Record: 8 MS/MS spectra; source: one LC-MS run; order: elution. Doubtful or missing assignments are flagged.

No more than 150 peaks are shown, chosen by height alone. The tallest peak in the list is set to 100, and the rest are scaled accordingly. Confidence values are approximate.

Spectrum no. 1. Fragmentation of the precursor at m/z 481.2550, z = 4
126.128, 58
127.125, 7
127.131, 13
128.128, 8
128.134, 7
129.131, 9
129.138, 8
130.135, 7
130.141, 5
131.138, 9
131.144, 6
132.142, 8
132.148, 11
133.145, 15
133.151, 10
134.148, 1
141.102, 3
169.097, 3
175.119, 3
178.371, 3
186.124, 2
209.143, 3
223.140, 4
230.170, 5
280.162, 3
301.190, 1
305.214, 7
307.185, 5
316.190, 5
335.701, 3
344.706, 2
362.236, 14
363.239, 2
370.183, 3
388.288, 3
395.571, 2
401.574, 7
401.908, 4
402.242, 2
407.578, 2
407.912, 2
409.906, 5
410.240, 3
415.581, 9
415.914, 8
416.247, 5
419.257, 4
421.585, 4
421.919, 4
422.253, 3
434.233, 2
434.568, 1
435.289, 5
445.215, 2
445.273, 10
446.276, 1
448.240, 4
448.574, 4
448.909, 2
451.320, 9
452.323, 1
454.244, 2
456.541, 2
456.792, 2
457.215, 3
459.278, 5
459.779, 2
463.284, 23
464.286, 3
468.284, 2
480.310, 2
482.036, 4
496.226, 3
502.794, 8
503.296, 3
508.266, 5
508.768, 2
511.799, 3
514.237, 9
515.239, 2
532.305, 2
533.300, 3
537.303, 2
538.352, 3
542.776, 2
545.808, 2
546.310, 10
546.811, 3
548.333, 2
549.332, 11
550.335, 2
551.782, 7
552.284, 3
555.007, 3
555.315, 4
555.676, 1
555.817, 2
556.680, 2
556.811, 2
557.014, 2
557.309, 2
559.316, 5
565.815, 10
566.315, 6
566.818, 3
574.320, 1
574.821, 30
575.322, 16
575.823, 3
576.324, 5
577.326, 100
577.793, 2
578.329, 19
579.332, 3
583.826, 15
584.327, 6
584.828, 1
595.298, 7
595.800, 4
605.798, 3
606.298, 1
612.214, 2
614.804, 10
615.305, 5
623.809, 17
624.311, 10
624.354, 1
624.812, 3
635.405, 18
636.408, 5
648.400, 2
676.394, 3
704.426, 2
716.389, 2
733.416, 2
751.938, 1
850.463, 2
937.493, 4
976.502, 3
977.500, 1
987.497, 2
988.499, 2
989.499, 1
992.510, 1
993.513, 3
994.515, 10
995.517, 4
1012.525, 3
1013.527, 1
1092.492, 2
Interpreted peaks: y1 (451.32), y2 (538.35), y3 (635.41), y6^2+ (508.27), y7^2+ (551.78), y8^2+ (595.30), y9^2+ (623.81), b1 (362.24), b2 (463.28), b3 (577.33), b4 (676.39), b5 (733.42), y4-H3PO4 (704.43), y6-H3PO4^2+ (459.28), y7-H3PO4^2+ (502.79), y7-H2O^2+ (542.78), y8-H3PO4^2+ (546.31), y9-H3PO4^2+ (574.82), y9-H2O^2+ (614.80), y10-H3PO4^2+ (624.35), b2-H2O (445.27), b3-H2O (559.32), b5-NH3 (716.39), a2 (435.29), a3 (549.33), a4 (648.40), whole tag (305.21), tag reporter (126.13), tag reporter (127.13), tag reporter (127.13), tag reporter (128.13), tag reporter (128.13), tag reporter (129.13), tag reporter (129.14), tag reporter (130.14), tag reporter (130.14), tag reporter (131.14), tag reporter (131.14), tag reporter (132.14), tag reporter (132.15), tag reporter (133.15), tag reporter (133.15), tag reporter (134.15), b1 iso1 (363.24), b2-H2O iso1 (446.28), y1 iso1 (452.32), y6-H3PO4^2+ iso1 (459.78), b2 iso1 (464.29), y7-H3PO4^2+ iso1 (503.30), y6^2+ iso1 (508.77), y8-H3PO4^2+ iso1 (546.81), a3 iso1 (550.34), y7^2+ iso1 (552.28), y9-H3PO4^2+ iso1 (575.32), y9-H3PO4^2+ iso2 (575.82), b3 iso1 (578.33), b3 iso2 (579.33), y8^2+ iso1 (595.80), y9-H2O^2+ iso1 (615.31), y9^2+ iso1 (624.31), y9^2+ iso2 (624.81), y3 iso1 (636.41)
Candidates, best first: {"[TMTpro]-GTNVGSSGRS[Phospho]PSK[TMTpro]": "98%"}
Mods: a TMTpro tag on the N-terminus, phosphorylation on S10 and a TMTpro tag on K13
Observed mass: 1920.991 Da

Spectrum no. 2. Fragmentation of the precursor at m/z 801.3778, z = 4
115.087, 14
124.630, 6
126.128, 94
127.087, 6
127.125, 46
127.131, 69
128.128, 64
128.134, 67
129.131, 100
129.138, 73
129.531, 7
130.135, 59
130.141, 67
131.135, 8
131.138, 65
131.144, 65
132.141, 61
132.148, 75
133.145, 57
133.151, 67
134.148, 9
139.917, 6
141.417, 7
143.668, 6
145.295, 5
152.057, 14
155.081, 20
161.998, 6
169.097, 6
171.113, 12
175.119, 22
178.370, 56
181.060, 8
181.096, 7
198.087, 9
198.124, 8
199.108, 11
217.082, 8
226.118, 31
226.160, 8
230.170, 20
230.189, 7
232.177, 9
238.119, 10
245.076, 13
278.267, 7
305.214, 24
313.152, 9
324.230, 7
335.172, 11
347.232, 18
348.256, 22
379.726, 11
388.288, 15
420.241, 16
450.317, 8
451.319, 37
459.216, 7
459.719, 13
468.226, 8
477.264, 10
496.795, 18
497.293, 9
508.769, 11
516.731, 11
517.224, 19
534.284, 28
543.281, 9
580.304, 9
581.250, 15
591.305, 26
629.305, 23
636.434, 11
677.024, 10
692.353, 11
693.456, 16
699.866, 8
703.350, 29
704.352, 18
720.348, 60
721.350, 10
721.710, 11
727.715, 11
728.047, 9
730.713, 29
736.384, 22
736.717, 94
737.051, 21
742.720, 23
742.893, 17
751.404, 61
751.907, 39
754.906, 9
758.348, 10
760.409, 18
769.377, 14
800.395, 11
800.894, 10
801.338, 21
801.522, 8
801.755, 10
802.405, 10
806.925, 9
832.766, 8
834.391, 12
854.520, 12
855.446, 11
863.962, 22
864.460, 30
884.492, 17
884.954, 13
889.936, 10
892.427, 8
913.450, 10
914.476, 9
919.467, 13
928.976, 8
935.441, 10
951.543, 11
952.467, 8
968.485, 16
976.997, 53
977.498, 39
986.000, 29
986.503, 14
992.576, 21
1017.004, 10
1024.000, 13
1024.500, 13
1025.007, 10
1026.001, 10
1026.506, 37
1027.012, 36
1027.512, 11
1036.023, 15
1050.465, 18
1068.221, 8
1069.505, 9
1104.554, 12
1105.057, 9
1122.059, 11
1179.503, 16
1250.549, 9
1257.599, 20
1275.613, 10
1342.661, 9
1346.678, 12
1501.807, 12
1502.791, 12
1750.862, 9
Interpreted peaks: y1 (175.12), y6 (992.58), y6^2+ (496.80), b1 (420.24), b2 (477.26), b3 (534.28), b4 (591.31), b5 (720.35), b6 (834.39), b7 (935.44), b8 (1050.47), b9 (1179.50), b10 (1250.55), y11-H3PO4 (1501.81), y11-H3PO4^2+ (751.40), y13-H3PO4^2+ (863.96), y20-H3PO4^2+ (1257.60), a5 (692.35), internal-PQS (313.15), whole tag (305.21), tag reporter (126.13), tag reporter (127.13), tag reporter (127.13), tag reporter (128.13), tag reporter (128.13), tag reporter (129.13), tag reporter (129.14), tag reporter (130.14), tag reporter (130.14), tag reporter (131.14), tag reporter (131.14), tag reporter (131.14), tag reporter (132.14), tag reporter (132.15), tag reporter (133.15), tag reporter (133.15), tag reporter (134.15), y6^2+ iso1 (497.29), b5 iso1 (721.35), y11-H3PO4^2+ iso1 (751.91), y13-H3PO4^2+ iso1 (864.46)
Candidates, best first: {"[TMTpro]-DGGGENTDEAQPQPQSQS[Phospho]PSSNK[TMTpro]R": "85%", "[TMTpro]-DGGGENTDEAQPQPQS[Phospho]QSPSSNK[TMTpro]R": "10%"}
The peaks do not settle the modification site.
Mods: a TMTpro tag on the N-terminus, phosphorylation on S18 and a TMTpro tag on K23
Observed mass: 3201.482 Da

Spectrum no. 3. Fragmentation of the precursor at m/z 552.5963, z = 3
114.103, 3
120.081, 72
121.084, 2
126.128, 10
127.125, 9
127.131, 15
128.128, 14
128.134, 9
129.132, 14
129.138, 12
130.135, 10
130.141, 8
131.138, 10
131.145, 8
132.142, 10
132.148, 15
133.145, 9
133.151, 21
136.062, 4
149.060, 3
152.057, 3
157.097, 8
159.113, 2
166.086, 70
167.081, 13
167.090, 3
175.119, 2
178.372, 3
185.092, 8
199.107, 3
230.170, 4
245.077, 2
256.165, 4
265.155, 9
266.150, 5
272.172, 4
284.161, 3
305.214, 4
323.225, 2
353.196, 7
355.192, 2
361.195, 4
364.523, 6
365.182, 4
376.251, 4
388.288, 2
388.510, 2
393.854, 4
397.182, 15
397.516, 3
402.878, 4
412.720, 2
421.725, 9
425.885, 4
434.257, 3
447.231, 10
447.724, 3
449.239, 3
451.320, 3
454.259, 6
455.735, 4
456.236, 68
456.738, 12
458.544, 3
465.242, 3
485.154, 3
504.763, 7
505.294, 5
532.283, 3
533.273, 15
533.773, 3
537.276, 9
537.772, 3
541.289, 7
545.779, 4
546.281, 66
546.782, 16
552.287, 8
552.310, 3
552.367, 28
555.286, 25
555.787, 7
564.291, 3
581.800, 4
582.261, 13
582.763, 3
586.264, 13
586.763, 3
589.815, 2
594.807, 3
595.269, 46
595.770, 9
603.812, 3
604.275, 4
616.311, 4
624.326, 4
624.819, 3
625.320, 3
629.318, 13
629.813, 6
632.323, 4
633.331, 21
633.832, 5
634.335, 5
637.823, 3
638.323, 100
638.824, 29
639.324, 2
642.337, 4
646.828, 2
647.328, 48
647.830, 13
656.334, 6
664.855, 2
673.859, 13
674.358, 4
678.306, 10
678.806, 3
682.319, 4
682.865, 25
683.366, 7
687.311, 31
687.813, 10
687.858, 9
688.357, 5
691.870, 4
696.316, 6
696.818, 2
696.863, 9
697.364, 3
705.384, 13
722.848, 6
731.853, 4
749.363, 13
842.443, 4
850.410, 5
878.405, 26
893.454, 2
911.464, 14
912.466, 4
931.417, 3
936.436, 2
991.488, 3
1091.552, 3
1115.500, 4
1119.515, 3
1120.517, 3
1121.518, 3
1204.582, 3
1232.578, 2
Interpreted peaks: y1 (166.09), y2 (265.16), y4 (449.24), b1 (434.26), b3 (705.38), b3^2+ (353.20), b4 (842.44), b4^2+ (421.73), b7^2+ (604.28), b9^2+ (696.32), b4-H2O^2+ (412.72), b5-H3PO4 (911.46), b5-H3PO4^2+ (456.24), b6-H3PO4^2+ (504.76), b7-H3PO4^2+ (555.29), b7-H2O^2+ (595.27), b8-H3PO4^2+ (603.81), b9-H2O^2+ (687.31), b10-H3PO4^2+ (696.86), internal-PS-CO (157.10), internal-PS-H2O (167.08), internal-PS (185.09), internal-PT (199.11), internal-PSV-H2O (266.15), internal-PSV (284.16), Imm-F (120.08), whole tag (305.21), tag reporter (126.13), tag reporter (127.13), tag reporter (127.13), tag reporter (128.13), tag reporter (128.13), tag reporter (129.13), tag reporter (129.14), tag reporter (130.14), tag reporter (130.14), tag reporter (131.14), tag reporter (131.15), tag reporter (132.14), tag reporter (132.15), tag reporter (133.15), tag reporter (133.15), Imm-F iso1 (121.08), y1 iso1 (167.09), b5-H3PO4^2+ iso1 (456.74), b7-H3PO4^2+ iso1 (555.79), b7-H2O^2+ iso1 (595.77), b9-H2O^2+ iso1 (687.81), b9^2+ iso1 (696.82), b10-H3PO4^2+ iso1 (697.36), b5-H3PO4 iso1 (912.47)
Candidates, best first: {"[TMTpro]-ERDHS[Phospho]PTPSVF": "80%", "[TMTpro]-ERDHSPT[Phospho]PSVF": "15%"}
The peaks do not settle the modification site.
Observed mass: 1654.767 Da

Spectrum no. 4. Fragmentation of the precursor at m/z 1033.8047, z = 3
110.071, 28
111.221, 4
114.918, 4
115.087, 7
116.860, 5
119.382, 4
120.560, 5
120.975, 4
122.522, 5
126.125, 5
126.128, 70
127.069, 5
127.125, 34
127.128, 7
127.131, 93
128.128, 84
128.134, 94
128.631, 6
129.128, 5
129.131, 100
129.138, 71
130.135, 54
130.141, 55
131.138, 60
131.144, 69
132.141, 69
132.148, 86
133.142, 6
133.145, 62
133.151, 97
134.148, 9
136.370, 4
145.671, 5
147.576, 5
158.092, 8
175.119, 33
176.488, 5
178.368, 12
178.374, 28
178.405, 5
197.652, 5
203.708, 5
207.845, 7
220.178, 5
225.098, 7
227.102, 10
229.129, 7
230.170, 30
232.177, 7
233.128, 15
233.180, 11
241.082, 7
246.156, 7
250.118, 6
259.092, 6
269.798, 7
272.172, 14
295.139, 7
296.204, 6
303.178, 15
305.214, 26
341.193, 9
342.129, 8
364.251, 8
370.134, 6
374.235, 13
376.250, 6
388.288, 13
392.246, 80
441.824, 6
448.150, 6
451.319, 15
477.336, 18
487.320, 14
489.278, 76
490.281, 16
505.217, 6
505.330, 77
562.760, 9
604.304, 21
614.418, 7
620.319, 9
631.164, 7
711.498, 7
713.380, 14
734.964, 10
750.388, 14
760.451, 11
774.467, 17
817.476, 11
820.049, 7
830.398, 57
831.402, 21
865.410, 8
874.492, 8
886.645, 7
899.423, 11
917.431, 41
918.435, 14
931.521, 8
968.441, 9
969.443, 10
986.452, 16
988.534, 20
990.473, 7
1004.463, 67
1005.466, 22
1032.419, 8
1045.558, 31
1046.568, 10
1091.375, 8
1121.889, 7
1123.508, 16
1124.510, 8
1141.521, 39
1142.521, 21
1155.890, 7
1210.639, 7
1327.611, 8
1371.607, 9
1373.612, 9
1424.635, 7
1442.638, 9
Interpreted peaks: y1 (175.12), y2 (246.16), y3 (303.18), y5 (489.28), y6 (604.30), y8 (830.40), y9 (917.43), y10 (1004.46), y11 (1141.52), y13 (1327.61), y14 (1442.64), b1 (392.25), b2 (505.33), b5 (760.45), b6 (817.48), b7 (874.49), b8 (931.52), b9 (988.53), b10 (1045.56), y1-NH3 (158.09), y2-NH3 (229.13), y9-H2O (899.42), y10-H2O (986.45), y11-H2O (1123.51), y14-H2O (1424.64), b2-H2O (487.32), a1 (364.25), a2 (477.34), internal-HS (225.10), internal-PE (227.10), internal-PED (342.13), Imm-H (110.07), whole tag (305.21), tag reporter (126.13), tag reporter (126.13), tag reporter (127.13), tag reporter (127.13), tag reporter (127.13), tag reporter (128.13), tag reporter (128.13), tag reporter (129.13), tag reporter (129.13), tag reporter (129.14), tag reporter (130.14), tag reporter (130.14), tag reporter (131.14), tag reporter (131.14), tag reporter (132.14), tag reporter (132.15), tag reporter (133.14), tag reporter (133.15), tag reporter (133.15), tag reporter (134.15), y5 iso1 (490.28), y8 iso1 (831.40), y9 iso1 (918.44), y10 iso1 (1005.47), b10 iso1 (1046.57), y11-H2O iso1 (1124.51), y11 iso1 (1142.52)
Candidates, best first: {"[TMTpro]-SIPSAGGGGGPYGS[Phospho]QDSVHSSPEDSVGAR": "80%", "[TMTpro]-SIPSAGGGGGPYGSQDS[Phospho]VHSSPEDSVGAR": "10%", "[TMTpro]-SIPSAGGGGGPY[Phospho]GSQDSVHSSPEDSVGAR": "5%"}
The peaks do not settle the modification site.
Observed mass: 3098.392 Da

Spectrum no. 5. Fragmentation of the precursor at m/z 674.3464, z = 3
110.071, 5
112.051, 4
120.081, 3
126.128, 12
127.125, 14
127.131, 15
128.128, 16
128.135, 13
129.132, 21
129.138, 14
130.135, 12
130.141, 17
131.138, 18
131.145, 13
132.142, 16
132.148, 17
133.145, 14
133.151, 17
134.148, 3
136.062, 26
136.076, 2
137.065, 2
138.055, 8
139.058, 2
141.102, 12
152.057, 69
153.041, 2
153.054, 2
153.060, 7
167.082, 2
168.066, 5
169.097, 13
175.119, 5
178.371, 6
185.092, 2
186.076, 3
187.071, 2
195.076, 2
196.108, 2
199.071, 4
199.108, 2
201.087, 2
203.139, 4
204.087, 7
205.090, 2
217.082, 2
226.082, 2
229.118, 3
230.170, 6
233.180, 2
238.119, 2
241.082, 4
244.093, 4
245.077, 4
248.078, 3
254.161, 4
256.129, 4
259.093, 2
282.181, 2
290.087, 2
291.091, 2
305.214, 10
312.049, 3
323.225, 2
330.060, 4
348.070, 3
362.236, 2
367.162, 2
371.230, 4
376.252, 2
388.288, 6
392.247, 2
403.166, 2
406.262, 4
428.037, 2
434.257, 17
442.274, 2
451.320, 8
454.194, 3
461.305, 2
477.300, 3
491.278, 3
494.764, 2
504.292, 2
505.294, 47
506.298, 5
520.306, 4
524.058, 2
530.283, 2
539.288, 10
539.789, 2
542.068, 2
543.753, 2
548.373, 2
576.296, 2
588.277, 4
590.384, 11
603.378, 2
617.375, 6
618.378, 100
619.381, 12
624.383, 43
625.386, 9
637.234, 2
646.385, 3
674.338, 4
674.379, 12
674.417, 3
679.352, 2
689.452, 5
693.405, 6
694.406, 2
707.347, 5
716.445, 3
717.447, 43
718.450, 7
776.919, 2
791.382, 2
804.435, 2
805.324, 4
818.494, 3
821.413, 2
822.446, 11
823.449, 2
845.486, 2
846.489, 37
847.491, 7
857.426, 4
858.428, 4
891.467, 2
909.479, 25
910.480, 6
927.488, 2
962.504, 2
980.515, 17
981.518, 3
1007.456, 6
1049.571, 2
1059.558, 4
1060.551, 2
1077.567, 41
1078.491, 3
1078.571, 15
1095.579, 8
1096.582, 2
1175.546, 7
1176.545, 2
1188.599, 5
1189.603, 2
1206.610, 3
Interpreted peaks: y2 (203.14), y4 (371.23), y6 (624.38), y7 (791.38), y9 (1007.46), y10 (1078.49), y11 (1175.55), y11^2+ (588.28), b1 (434.26), b2 (505.29), b3 (618.38), b4 (717.45), b5 (846.49), y7-H3PO4 (693.41), y8-H3PO4 (822.45), y9-H3PO4 (909.48), y10-H3PO4 (980.52), y11-H3PO4 (1077.57), y11-H3PO4^2+ (539.29), y12-H3PO4 (1206.61), b12-H3PO4^2+ (776.92), a1 (406.26), a2 (477.30), a3 (590.38), a4 (689.45), a5 (818.49), internal-PA-CO (141.10), internal-PA (169.10), internal-SE-H2O (199.07), internal-SE (217.08), internal-VE (229.12), internal-PAS-H2O (238.12), internal-PR (254.16), internal-PAS (256.13), internal-PAL (282.18), whole tag (305.21), tag reporter (126.13), tag reporter (127.13), tag reporter (127.13), tag reporter (128.13), tag reporter (128.14), tag reporter (129.13), tag reporter (129.14), tag reporter (130.14), tag reporter (130.14), tag reporter (131.14), tag reporter (131.15), tag reporter (132.14), tag reporter (132.15), tag reporter (133.15), tag reporter (133.15), tag reporter (134.15), b2 iso1 (506.30), y11-H3PO4^2+ iso1 (539.79), b3 iso1 (619.38), y6 iso1 (625.39), y7-H3PO4 iso1 (694.41), b4 iso1 (718.45), y8-H3PO4 iso1 (823.45), b5 iso1 (847.49), y9-H3PO4 iso1 (910.48), y10-H3PO4 iso1 (981.52), y11-H3PO4 iso1 (1078.57), y11 iso1 (1176.55)
Candidates, best first: {"[TMTpro]-EALVEPASES[Phospho]PRPALA": "99%"}
Mods: a TMTpro tag on the N-terminus and phosphorylation on S10
Observed mass: 2020.017 Da

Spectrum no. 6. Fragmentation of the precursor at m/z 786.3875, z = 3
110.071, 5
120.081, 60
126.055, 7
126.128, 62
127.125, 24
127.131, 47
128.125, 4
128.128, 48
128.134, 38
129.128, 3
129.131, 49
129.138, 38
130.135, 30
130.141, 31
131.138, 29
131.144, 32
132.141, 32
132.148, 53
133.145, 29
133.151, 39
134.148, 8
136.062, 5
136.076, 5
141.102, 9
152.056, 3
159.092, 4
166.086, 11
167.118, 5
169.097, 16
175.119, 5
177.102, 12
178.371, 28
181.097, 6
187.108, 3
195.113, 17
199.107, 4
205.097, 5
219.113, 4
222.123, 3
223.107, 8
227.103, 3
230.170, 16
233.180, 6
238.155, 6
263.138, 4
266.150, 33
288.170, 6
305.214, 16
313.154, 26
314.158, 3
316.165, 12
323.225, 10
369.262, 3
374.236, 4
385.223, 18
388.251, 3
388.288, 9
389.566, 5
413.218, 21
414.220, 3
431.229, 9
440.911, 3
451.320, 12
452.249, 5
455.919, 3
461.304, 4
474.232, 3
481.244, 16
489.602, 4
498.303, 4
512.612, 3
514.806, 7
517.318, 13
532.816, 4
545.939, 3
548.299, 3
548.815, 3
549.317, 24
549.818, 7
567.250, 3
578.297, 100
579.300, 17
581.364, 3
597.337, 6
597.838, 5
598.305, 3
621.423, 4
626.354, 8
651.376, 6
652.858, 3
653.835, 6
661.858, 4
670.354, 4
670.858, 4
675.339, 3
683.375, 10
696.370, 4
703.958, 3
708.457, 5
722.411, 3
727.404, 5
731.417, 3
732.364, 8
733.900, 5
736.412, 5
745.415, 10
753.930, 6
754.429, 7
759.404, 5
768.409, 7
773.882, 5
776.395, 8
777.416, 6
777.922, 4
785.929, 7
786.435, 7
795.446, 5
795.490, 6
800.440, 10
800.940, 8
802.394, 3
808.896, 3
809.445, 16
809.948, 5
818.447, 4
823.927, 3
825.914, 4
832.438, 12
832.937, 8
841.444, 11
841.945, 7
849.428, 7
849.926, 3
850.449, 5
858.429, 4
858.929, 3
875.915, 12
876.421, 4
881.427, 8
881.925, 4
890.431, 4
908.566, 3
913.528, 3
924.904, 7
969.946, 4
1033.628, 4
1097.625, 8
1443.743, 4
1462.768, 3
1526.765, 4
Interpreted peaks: y1 (166.09), y2 (313.15), y4 (481.24), y5 (578.30), y13^2+ (881.43), b1 (452.25), b4^2+ (514.81), b5^2+ (598.31), b7^2+ (675.34), b8^2+ (732.36), b11^2+ (890.43), y13-H3PO4^2+ (832.44), b5-H3PO4 (1097.63), b5-H3PO4^2+ (549.32), b7-H3PO4^2+ (626.35), b8-H3PO4^2+ (683.38), b9-H3PO4^2+ (733.90), b9-H2O^2+ (773.88), b10-H3PO4^2+ (777.42), b11-H3PO4^2+ (841.44), internal-PPA (266.15), internal-PAF (316.17), internal-PPAF (413.22), Imm-F (120.08), whole tag (305.21), tag reporter (126.13), tag reporter (127.13), tag reporter (127.13), tag reporter (128.13), tag reporter (128.13), tag reporter (128.13), tag reporter (129.13), tag reporter (129.13), tag reporter (129.14), tag reporter (130.14), tag reporter (130.14), tag reporter (131.14), tag reporter (131.14), tag reporter (132.14), tag reporter (132.15), tag reporter (133.15), tag reporter (133.15), tag reporter (134.15), y2 iso1 (314.16), internal-PPAF iso1 (414.22), b5-H3PO4^2+ iso1 (549.82), y5 iso1 (579.30), b10-H3PO4^2+ iso1 (777.92), y13-H3PO4^2+ iso1 (832.94), b11-H3PO4^2+ iso1 (841.95), y13^2+ iso1 (881.93)
Candidates, best first: {"[TMTpro]-M[Oxidation]GSK[TMTpro]S[Phospho]PGNTSQPPAFF": "99%"}
Mods: a TMTpro tag on the N-terminus, oxidation on M1, a TMTpro tag on K4 and phosphorylation on S5
Observed mass: 2356.141 Da

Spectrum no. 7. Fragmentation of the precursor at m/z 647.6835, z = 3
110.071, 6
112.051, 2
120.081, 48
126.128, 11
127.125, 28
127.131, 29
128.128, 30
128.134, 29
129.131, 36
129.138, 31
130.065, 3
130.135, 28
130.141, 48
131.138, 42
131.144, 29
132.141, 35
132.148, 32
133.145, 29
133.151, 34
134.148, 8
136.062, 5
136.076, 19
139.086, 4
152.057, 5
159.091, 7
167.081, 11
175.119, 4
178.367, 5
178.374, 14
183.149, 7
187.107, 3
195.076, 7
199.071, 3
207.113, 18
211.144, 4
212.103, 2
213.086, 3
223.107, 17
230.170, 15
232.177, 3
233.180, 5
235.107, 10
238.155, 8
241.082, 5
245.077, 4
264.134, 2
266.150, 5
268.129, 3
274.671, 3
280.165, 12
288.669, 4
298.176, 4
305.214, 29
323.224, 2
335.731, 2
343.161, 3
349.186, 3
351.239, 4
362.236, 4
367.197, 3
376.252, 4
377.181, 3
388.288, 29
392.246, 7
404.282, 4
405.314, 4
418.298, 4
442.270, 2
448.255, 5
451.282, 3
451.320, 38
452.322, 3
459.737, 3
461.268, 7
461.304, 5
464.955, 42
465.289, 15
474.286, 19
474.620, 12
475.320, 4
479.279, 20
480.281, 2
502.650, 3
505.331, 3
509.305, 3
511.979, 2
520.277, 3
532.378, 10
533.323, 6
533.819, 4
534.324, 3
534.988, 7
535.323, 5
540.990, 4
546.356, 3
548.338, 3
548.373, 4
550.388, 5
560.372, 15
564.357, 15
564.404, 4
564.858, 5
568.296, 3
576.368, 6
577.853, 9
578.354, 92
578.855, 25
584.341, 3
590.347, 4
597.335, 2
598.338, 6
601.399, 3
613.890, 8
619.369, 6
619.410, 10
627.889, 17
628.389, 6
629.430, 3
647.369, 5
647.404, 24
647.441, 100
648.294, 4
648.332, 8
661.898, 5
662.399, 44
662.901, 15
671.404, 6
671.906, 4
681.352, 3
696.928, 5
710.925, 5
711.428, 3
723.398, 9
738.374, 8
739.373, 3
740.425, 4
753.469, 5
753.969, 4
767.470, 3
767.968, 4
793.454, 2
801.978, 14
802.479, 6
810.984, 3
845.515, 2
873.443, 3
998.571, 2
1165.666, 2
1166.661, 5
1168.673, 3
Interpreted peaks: y2 (223.11), y5 (520.28), b1 (392.25), b2 (479.28), b4 (723.40), b5^2+ (578.35), b6^2+ (627.89), b2-H2O (461.27), b6-NH3^2+ (619.37), b7-H3PO4^2+ (662.40), b8-H3PO4^2+ (710.93), b9-H3PO4^2+ (767.47), b10-H3PO4^2+ (810.98), a2 (451.28), a3 (548.34), internal-PLS-H2O (280.17), internal-PLS (298.18), Imm-F (120.08), whole tag (305.21), tag reporter (126.13), tag reporter (127.13), tag reporter (127.13), tag reporter (128.13), tag reporter (128.13), tag reporter (129.13), tag reporter (129.14), tag reporter (130.14), tag reporter (130.14), tag reporter (131.14), tag reporter (131.14), tag reporter (132.14), tag reporter (132.15), tag reporter (133.15), tag reporter (133.15), tag reporter (134.15), b2 iso1 (480.28), b5^2+ iso1 (578.86), b6^2+ iso1 (628.39), b7-H3PO4^2+ iso1 (662.90), b8-H3PO4^2+ iso1 (711.43), b9-H3PO4^2+ iso1 (767.97)
Candidates, best first: {"[TMTpro]-SSPFK[TMTpro]VS[Phospho]PLSFG": "99%"}
Mods: a TMTpro tag on the N-terminus, a TMTpro tag on K5 and phosphorylation on S7
Observed mass: 1940.029 Da

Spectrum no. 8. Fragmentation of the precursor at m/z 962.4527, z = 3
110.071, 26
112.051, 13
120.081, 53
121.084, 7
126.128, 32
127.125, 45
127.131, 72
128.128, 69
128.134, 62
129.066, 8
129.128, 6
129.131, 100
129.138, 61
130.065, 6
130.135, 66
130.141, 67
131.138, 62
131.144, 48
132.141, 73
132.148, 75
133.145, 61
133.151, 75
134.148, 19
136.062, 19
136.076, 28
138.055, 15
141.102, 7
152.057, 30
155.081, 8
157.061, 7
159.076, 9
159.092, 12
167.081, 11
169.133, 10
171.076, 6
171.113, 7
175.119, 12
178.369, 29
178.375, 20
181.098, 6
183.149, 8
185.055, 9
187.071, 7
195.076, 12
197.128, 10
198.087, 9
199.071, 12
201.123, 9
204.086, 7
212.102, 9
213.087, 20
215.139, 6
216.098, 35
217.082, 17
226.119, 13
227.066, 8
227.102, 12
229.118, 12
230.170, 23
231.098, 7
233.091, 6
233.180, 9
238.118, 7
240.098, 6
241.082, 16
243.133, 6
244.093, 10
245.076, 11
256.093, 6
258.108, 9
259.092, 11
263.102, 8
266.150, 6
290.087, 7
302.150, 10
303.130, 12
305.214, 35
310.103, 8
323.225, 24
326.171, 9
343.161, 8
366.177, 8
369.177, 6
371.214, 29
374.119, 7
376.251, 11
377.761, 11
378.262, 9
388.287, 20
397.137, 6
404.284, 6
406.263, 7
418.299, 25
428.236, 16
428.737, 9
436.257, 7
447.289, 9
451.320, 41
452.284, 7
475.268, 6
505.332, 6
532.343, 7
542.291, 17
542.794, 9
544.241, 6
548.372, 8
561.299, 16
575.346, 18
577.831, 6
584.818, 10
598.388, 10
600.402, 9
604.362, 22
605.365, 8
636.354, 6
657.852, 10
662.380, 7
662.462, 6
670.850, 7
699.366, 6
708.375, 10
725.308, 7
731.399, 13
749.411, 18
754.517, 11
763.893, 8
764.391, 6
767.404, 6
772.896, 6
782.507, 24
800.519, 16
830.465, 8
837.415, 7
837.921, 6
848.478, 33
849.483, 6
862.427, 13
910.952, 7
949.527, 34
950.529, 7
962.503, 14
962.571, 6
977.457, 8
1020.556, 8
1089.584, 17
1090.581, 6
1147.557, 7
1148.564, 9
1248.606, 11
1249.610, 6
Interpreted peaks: b1 (376.25), b2 (447.29), b3 (575.35), b4 (662.38), b5 (749.41), b6 (848.48), b7 (949.53), b8 (1020.56), y2-H2O (216.10), y2-NH3 (217.08), y3-H2O (303.13), b5-H2O (731.40), b6-H2O (830.47), b9-H3PO4 (1089.58), Imm-F (120.08), whole tag (305.21), tag reporter (126.13), tag reporter (127.13), tag reporter (127.13), tag reporter (128.13), tag reporter (128.13), tag reporter (129.13), tag reporter (129.13), tag reporter (129.14), tag reporter (130.14), tag reporter (130.14), tag reporter (131.14), tag reporter (131.14), tag reporter (132.14), tag reporter (132.15), tag reporter (133.15), tag reporter (133.15), tag reporter (134.15), Imm-F iso1 (121.08), b6 iso1 (849.48), b7 iso1 (950.53), b9-H3PO4 iso1 (1090.58)
Candidates, best first: {"[TMTpro]-AAQSSVTAS[Phospho]PQTEEFFDLIASSQS": "90%"}
Mods: a TMTpro tag on the N-terminus and phosphorylation on S9
Observed mass: 2884.336 Da

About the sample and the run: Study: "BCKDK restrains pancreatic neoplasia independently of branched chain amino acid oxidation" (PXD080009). Origin (species): Mus musculus. Recorded for this sample: material: pancreas tissue; extract: phosphopeptide enrichment (Fe-NTA). Digested with trypsin. Precursors were fragmented using HCD; instrument: Orbitrap Fusion Lumos.